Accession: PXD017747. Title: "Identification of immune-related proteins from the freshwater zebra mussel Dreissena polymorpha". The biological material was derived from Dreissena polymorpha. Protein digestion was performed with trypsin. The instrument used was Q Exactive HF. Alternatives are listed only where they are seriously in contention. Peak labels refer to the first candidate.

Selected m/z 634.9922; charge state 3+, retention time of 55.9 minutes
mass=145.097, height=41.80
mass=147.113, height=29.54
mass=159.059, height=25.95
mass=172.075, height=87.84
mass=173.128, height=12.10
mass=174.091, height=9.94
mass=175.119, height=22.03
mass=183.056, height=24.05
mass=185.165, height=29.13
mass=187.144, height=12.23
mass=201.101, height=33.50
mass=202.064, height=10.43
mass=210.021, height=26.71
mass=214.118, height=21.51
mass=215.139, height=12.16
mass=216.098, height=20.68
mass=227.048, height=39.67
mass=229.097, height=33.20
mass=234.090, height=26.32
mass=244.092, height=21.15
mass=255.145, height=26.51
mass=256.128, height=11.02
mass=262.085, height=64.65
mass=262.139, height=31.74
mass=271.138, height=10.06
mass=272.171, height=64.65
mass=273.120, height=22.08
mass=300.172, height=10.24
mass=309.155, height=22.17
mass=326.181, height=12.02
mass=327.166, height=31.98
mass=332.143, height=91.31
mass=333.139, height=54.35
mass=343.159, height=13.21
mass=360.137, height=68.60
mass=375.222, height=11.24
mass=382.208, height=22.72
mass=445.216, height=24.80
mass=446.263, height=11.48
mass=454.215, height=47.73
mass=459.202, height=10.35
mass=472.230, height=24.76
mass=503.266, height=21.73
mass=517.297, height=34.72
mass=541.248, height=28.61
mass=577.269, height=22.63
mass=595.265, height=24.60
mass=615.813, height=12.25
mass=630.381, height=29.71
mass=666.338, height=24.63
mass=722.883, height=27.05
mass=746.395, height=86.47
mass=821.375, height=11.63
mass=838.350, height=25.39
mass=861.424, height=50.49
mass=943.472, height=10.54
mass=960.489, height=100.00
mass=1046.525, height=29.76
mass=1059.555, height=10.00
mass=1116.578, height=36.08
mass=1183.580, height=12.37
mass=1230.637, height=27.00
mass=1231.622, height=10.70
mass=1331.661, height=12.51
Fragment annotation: 147.113 = y1; 271.138 = int(NGV); 273.120 = int(TNG); 332.143 = a2; 360.137 = b2; 459.202 = b3; 472.230 = y8-NH3²⁺; 503.266 = y4; 615.813 = y11²⁺; 666.338 = y12²⁺; 722.883 = y13²⁺; 746.395 = y6; 861.424 = y7; 943.472 = b8; 960.489 = y8; 1059.555 = y9; 1116.578 = y10; 1230.637 = y11; 1331.661 = y12
Putative IDs:
1. (ac)-MWVLTNGVVDSRPC(cam)VK - 75%
Measured neutral mass: 1901.955 Da